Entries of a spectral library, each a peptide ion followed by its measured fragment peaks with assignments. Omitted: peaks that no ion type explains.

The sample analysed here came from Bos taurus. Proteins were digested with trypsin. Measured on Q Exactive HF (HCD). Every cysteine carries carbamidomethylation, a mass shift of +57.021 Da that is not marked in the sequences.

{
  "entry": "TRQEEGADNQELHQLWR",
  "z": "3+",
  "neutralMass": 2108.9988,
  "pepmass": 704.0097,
  "peaks": [[175.119, 100, "y1"], [241.131, 14, "b2-17"], [361.198, 26, "y2"], [370.204, 19, "y5^2+"], [474.281, 32, "y3"], [515.254, 13, "b4"], [602.340, 58, "y4"], [739.408, 75, "y5"], [772.352, 19, "b7"], [852.479, 32, "y6"], [887.388, 47, "b8"], [981.522, 24, "y7"], [1258.533, 16, "b11"]]
}
Confidence: firm, 99%

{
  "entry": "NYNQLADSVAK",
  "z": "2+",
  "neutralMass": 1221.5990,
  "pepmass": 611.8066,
  "peaks": [[147.112, 24, "y1"], [200.137, 7, "y2-18"], [201.123, 20, "y2-17"], [218.149, 16, "y2"], [243.107, 14, "NQ internal"], [250.118, 100, "a2"], [261.087, 22, "b2-17"], [278.113, 34, "b2"], [375.131, 10, "b3-17"], [392.153, 9, "b3"], [404.253, 16, "y4"], [519.277, 10, "y5"], [590.319, 44, "y6"], [615.282, 12, "b5-18"], [703.398, 34, "y7"], [831.448, 14, "y8"], [928.462, 12, "y9-17"], [945.500, 46, "y9"]]
}
Confidence: firm, 99%